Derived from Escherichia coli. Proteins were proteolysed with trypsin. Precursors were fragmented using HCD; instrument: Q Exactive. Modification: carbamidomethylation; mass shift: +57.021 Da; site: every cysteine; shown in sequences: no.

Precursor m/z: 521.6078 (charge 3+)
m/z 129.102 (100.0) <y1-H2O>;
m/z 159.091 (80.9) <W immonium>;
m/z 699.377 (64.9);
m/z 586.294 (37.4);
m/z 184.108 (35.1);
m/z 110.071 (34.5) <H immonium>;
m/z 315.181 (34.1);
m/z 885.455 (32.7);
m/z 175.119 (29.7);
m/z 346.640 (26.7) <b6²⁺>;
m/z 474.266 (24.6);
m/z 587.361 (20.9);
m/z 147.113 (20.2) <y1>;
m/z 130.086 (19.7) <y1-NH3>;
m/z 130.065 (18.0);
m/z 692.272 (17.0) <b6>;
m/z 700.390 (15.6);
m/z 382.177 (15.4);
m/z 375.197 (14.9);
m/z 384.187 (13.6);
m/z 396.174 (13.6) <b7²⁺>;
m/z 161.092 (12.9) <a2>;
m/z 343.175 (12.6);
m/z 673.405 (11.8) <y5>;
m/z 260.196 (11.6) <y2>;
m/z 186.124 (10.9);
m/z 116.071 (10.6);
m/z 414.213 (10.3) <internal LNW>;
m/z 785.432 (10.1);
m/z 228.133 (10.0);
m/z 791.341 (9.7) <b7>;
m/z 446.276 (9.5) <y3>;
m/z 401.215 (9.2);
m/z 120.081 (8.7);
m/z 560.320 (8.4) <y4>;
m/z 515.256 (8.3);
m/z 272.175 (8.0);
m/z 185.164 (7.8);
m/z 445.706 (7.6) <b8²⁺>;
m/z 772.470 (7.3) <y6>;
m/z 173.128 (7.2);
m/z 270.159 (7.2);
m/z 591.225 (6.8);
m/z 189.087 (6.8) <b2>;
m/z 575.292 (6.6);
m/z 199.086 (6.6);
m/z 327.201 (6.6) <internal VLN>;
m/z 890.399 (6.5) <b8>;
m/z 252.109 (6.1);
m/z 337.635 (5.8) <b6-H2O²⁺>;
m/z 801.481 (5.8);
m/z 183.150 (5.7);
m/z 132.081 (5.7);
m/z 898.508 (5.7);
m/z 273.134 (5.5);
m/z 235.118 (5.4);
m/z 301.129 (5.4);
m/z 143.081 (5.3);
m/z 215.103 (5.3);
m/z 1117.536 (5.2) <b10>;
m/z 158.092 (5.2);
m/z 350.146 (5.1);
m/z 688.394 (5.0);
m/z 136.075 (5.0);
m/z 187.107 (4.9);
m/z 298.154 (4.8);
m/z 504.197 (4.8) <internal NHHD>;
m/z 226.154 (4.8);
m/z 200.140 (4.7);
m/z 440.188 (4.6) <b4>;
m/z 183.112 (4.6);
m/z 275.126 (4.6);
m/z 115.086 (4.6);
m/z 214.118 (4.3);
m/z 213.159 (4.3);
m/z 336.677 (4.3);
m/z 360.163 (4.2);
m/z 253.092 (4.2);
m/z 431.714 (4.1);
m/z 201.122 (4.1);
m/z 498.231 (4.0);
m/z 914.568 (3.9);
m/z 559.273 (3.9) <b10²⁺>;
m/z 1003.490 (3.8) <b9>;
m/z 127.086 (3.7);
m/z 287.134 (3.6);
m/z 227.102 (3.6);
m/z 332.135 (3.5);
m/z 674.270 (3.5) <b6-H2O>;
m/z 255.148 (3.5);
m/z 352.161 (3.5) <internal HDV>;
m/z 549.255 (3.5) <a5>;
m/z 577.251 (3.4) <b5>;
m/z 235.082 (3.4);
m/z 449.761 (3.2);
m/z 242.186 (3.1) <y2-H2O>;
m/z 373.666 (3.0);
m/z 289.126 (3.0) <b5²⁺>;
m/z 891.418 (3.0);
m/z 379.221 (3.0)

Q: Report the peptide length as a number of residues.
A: It contains 13 residues.

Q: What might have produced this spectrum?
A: TSNHHDVVLNWLK
Confidence: 99%

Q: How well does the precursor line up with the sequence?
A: Referenced to the computed m/z of 521.6073, the error is +0.9 ppm.

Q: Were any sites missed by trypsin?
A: There are none.

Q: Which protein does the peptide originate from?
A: Putative peroxiredoxin bcp (bcp, P0AE54), residues 141 to 153.

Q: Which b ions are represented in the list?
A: b2, b4, b5, b6, b7, b8, b9 and b10.